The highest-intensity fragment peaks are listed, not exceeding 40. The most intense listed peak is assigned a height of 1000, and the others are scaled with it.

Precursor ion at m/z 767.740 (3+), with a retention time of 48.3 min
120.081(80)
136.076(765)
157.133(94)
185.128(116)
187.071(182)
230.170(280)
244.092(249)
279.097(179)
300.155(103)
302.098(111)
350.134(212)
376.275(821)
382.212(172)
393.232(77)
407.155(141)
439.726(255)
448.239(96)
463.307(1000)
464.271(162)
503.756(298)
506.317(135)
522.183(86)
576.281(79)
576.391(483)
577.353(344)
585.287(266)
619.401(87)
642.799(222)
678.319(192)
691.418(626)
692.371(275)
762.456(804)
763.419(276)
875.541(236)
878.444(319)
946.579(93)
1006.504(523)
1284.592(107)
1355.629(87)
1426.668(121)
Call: [TMT6plex]-AYIDADQYDAAIADLSK[TMT6plex], 99%
Mods: a TMT 6/10/11-plex tag on the N-terminus and a TMT 6/10/11-plex tag on K17; Theoretical neutral mass: 2300.1942 Da; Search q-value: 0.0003; Neutral mass: 2300.198 Da
Peak assignments:
imm(Y) 136.076
internal-AI-CO 157.133
internal-AI 185.128
internal-DA 187.071
tag ion 230.170
internal-DQ 244.092
internal-YD 279.097
internal-IDA 300.155
internal-DAD 302.098
internal-YDA 350.134
y1 376.275
internal-DQY 407.155
y2 463.307
b2 464.271
internal-DQYD 522.183
y3 576.391
b3 577.353
y4 691.418
y5 762.456
b5 763.419
y6 875.541
b6 878.444
y7 946.579
b7 1006.504
b9 1284.592
b10 1355.629
b11 1426.668

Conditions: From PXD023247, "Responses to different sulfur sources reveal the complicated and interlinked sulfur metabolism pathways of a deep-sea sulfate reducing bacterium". The analysed material came from Oceanidesulfovibrio marinus. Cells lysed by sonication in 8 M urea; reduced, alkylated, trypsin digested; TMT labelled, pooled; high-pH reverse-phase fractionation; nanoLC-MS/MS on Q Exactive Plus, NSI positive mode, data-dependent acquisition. Sample details: run type: fraction series; strain: CS1; material: cells. The digest was prepared with trypsin. Acquired on Q Exactive Plus with HCD.